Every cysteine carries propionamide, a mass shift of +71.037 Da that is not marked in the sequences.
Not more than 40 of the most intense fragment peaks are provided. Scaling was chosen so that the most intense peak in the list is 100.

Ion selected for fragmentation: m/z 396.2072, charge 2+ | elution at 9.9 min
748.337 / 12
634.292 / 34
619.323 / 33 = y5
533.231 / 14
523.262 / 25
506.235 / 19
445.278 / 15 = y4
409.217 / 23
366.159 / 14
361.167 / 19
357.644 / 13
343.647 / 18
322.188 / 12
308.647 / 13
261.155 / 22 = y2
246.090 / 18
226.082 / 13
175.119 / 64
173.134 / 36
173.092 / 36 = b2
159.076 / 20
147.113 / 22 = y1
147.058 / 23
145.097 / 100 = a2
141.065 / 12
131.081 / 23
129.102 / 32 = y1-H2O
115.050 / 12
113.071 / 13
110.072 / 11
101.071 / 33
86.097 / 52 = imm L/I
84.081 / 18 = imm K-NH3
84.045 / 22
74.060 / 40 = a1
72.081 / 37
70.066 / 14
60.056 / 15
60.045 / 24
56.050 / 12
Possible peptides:
1) TACAINK [strong]
Mods: only the fixed ones | Formula: C32H58N10O11S | Calculated mass: 790.4007 Da | Mass error: -1.1 ppm | Cleavages seen: 4 of 6 | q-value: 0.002 | Measured neutral mass: 790.400 Da

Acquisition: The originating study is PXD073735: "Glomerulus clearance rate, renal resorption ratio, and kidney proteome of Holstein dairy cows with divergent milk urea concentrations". Organism of origin: Bos taurus. Conditions of this sample: strain: German Holstein; material: kidney cortex and medulla; medium: total mixed ration, 15% crude protein. Enzyme used for proteolysis: trypsin. The instrument used was Q Exactive HF.